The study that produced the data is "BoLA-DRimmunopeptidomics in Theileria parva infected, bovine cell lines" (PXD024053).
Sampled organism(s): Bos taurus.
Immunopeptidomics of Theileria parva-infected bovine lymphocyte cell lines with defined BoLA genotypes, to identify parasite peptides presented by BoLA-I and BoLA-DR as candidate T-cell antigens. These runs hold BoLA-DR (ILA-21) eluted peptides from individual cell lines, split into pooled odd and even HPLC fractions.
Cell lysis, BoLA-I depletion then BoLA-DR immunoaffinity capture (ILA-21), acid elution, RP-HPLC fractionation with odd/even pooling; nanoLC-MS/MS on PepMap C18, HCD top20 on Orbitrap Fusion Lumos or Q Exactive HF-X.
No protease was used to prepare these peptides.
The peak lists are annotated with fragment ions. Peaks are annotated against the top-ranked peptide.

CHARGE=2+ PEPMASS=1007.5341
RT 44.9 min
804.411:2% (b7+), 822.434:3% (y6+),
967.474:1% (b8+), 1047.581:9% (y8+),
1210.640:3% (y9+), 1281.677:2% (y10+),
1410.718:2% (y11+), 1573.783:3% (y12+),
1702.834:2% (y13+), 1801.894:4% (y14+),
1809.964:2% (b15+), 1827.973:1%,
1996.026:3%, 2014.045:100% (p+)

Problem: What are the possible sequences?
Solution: LVVEYEAYPKPVHRQW
ID confidence: confident